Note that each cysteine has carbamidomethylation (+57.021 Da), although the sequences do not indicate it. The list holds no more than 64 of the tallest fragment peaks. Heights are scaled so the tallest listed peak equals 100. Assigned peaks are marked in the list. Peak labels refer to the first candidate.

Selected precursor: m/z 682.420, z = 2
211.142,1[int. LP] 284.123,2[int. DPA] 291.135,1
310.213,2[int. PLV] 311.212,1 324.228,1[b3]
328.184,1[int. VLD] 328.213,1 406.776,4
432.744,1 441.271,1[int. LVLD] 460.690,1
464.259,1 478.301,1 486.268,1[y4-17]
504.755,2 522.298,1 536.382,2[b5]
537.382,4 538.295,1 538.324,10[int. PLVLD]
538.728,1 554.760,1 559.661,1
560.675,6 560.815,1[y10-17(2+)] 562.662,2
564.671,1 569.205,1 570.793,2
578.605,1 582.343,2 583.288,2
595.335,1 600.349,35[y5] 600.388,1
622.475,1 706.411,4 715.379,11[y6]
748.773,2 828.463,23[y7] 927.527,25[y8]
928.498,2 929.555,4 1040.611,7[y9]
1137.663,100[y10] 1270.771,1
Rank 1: LLPLVLDPAWVK, 99%
Intensity explained: 80%; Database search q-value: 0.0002; Protein: Aspartyl/glutamyl-tRNA(Asn/Gln) amidotransferase subunit B (gatB, Q9A5L1); Organism: Caulobacter vibrioides; Measured neutral mass: 1362.825 Da; Termini: one end was not made by the enzyme

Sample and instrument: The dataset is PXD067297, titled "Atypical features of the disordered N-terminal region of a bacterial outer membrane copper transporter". organism=Caulobacter vibrioides NA1000. Sample conditions: strain: NA1000; medium: PYE. Cleaved with trypsin. These spectra were measured on timsTOF Pro.